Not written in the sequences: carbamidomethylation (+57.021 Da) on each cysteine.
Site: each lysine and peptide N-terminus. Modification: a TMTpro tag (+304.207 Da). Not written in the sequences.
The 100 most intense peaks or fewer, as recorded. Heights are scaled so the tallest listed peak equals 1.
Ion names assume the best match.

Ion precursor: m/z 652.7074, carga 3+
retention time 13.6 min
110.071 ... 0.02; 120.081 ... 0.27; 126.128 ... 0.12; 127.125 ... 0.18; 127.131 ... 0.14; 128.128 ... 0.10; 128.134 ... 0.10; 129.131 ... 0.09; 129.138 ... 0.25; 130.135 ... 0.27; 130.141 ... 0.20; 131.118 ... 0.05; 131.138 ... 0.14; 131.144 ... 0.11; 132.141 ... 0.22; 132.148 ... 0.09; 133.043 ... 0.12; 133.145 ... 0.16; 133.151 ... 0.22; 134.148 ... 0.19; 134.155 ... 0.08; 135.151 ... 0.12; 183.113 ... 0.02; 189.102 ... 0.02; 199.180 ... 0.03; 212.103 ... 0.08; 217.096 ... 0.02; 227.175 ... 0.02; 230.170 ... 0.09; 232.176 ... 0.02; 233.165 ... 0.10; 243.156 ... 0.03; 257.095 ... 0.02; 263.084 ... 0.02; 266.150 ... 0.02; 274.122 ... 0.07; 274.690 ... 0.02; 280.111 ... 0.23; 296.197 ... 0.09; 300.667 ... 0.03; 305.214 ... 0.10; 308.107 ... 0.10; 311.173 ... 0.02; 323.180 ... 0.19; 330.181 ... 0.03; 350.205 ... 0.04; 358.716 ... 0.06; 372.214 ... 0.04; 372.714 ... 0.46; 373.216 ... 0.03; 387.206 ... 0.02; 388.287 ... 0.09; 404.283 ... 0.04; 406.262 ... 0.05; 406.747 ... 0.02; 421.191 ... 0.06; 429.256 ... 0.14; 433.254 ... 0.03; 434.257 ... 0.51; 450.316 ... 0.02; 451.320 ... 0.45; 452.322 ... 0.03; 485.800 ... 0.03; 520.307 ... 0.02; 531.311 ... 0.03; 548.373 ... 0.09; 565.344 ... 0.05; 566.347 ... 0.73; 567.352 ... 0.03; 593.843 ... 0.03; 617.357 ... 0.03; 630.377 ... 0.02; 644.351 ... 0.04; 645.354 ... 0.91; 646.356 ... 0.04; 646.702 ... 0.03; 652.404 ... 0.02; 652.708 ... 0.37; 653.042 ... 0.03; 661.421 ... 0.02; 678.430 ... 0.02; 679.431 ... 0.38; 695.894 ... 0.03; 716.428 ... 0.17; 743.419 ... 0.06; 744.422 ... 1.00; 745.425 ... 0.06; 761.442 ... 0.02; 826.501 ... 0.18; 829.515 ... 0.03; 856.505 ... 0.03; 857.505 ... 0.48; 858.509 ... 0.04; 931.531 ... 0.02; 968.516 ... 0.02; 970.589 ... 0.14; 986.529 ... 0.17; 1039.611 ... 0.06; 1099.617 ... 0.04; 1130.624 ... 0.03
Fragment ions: immonium F 120.081, reporter 126.128, reporter 127.125, reporter 127.131, reporter 128.128, reporter 128.134, reporter 129.131, reporter 129.138, reporter 130.135, reporter 130.141, reporter 131.138, reporter 131.144, reporter 132.141, reporter 132.148, immonium C(cam) 133.043, reporter 133.145, reporter 133.151, reporter 134.148, reporter 134.155, reporter 135.151, int(LI-CO) 199.180, int(PN) 212.103, int(LI) 227.175, int(IC) 274.122, int(CF-CO) 280.111, tag ion 305.214, int(CF) 308.107, int(PNV) 311.173, int(LIC) 387.206, a1 406.262, int(ICF) 421.191, b1 434.257, y1 451.320, y1 13C 452.322, b2 531.311, y2 566.347, y2 13C 567.352, a3 617.357, b3 645.354, b3 13C 646.356, precursor-H2O+++ 646.702, precursor+++ 652.708, precursor+++ 13C 653.042, y3-H2O 661.421, y3 679.431, a4 716.428, b4 744.422, b4 13C 745.425, y4 826.501, a5 829.515, b5 857.505, b5 13C 858.509, y5-H2O 968.516, b6 970.589, y5 986.529, y6 1099.617, b7 1130.624
Candidate sequences:
#1 EPNVLICFIDK | 0.99
Modified residues: only the fixed ones; Formula: C77[13C]14H148N16[15N]4O24S; Calculated mass: 1955.1047 Da; Matched intensity: 81%; Backbone bonds with an ion: 10 of 10; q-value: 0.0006

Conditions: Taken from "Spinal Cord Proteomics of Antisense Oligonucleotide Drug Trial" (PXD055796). The sample was taken from Homo sapiens. The sample: run type: fraction series; material: spinal cord tissue; extract: high-pH reversed-phase peptide fraction; fraction: 06. Cleavage enzyme: trypsin. The mass spectrometer used was Orbitrap Astral, with HCD as the fragmentation method.